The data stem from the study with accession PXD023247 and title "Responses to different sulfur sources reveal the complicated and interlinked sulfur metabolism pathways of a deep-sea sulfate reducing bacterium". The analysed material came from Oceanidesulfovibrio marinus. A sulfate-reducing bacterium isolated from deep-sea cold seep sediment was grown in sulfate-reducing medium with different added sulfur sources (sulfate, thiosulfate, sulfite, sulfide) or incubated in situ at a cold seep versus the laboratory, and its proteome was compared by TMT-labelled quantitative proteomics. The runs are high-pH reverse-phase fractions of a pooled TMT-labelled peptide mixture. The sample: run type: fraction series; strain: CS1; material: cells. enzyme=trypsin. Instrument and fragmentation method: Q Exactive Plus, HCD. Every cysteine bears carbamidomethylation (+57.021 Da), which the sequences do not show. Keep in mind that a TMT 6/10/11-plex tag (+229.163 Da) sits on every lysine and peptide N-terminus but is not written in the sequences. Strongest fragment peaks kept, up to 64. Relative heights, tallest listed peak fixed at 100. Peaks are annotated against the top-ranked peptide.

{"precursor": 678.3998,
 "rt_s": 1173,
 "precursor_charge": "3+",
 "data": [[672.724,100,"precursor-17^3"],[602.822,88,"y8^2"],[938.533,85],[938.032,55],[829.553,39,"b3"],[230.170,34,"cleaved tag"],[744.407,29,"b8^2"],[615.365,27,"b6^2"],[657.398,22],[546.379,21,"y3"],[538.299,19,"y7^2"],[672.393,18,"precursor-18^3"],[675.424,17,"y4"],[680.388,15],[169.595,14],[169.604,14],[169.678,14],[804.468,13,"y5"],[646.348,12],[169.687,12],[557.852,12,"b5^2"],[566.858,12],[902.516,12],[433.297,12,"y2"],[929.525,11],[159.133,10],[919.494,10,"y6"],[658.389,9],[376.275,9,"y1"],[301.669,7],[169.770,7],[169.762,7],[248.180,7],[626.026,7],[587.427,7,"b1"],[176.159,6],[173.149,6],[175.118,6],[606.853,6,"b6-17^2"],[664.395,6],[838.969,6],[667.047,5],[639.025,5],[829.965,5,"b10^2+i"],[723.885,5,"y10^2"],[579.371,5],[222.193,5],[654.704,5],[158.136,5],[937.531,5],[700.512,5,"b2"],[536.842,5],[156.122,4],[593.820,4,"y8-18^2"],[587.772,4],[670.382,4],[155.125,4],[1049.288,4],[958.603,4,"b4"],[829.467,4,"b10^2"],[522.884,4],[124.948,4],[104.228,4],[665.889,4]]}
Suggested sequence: KLEERDEEIGK (prob. 99%)
Mods: only the fixed ones | Elemental formula: C80[13C]12H156N19[15N]3O28 | Precursor mass error: +0.1 ppm | Intensity explained: 53% | Bond coverage: 10 of 10 | Organism: Oceanidesulfovibrio marinus | Precursor neutral mass: 2032.178 Da